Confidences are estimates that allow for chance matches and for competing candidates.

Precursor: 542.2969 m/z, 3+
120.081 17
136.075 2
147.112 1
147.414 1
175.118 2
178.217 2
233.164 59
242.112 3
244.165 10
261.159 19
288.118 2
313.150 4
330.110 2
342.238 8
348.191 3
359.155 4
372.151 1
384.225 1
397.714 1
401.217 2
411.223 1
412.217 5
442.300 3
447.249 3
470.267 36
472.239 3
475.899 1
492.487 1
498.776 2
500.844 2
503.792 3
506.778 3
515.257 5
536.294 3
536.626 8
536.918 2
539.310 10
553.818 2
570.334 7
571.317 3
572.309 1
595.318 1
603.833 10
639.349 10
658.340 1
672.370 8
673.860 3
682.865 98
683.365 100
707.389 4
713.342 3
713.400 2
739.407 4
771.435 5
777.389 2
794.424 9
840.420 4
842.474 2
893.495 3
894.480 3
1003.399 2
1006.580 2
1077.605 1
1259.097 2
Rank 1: FISAEALVSHPQVAR
Confidence: 99%
Alternative assignments: none in contention
Molecular formula: C73H117N21O21
Calculated mass: 1623.8733 Da
Precursor error: -2.7 ppm
Bonds covered: 11 of 14
Measured neutral mass: 1623.869 Da
Order not fixed by the main ion series: P11-A14
Peak labels: 120.081 -> imm F | 175.118 -> y1 | 233.164 -> a2 | 261.159 -> b2 | 288.118 -> internal SAE | 348.191 -> b3 | 359.155 -> internal SAEA | 397.714 -> y7²⁺ | 401.217 -> b4-H2O | 447.249 -> y8²⁺ | 503.792 -> y9²⁺ | 536.294 -> p-H2O³⁺ | 536.626 -> p-NH3³⁺ | 539.310 -> y10²⁺ | 570.334 -> y5 | 595.318 -> y11-NH3²⁺ | 603.833 -> y11²⁺ | 639.349 -> y12²⁺ | 673.860 -> y13-H2O²⁺ | 682.865 -> y13²⁺ | 683.365 -> y13²⁺ isotope | 707.389 -> y6 | 739.407 -> y14²⁺ | 794.424 -> y7 | 893.495 -> y8 | 1006.580 -> y9 | 1077.605 -> y10

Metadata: Sample conditions: run type: standard. Fragmentation mode: HCD. These are synthetic peptides, not a digest.